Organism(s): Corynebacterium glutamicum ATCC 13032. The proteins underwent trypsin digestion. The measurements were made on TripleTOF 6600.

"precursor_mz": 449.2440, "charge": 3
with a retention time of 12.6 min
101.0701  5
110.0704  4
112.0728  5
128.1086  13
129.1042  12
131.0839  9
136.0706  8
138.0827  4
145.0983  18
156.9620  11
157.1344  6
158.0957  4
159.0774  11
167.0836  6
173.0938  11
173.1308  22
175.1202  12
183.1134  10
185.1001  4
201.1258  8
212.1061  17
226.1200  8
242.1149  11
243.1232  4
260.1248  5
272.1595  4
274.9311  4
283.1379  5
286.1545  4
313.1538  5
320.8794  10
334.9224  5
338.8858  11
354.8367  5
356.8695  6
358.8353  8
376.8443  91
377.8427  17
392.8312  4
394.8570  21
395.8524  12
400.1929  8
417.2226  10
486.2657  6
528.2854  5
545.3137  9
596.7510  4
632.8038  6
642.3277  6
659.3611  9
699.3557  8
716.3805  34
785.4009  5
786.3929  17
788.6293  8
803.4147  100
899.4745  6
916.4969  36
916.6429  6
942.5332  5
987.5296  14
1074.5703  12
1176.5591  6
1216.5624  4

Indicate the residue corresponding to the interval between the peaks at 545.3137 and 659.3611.
Measured gap 114.0474 versus residue mass 114.0429: a match to asparagine (N).

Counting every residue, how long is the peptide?
It contains 13 residues.

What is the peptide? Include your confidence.
VTASALSGNKNQR - almost certain

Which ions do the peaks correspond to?
immonium Q (101.0701); int(TA-CO) (145.0983); int(AS) (159.0774); int(TA) (173.0938); a2+ (173.1308); y1+ (175.1202); b2-H2O+ (183.1134); b2+ (201.1258); int(TAS-H2O) (242.1149); int(TAS) (260.1248); b3+ (272.1595); y2-NH3+ (286.1545); y3-NH3+ (400.1929); y3+ (417.2226); y4-NH3+ (528.2854); y4+ (545.3137); y5-NH3+ (642.3277); y5+ (659.3611); y6-NH3+ (699.3557); y6+ (716.3805); y7-H2O+ (785.4009); y7-NH3+ (786.3929); y7+ (803.4147); y8-NH3+ (899.4745); y8+ (916.4969); y9+ (987.5296); y10+ (1074.5703)

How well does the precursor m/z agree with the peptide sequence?
The error is -0.6 ppm relative to the theoretical m/z of 449.2443.

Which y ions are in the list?
y1, y3, y4, y5, y6, y7, y8, y9 and y10.

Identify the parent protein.
Uncharacterized protein (Cgl2722, Q8NM58), residues 349 to 361.

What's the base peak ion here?
The peak at m/z 803.4147 is assigned to y7+, which represents the last 7 residues (SGNKNQR), charge 1+.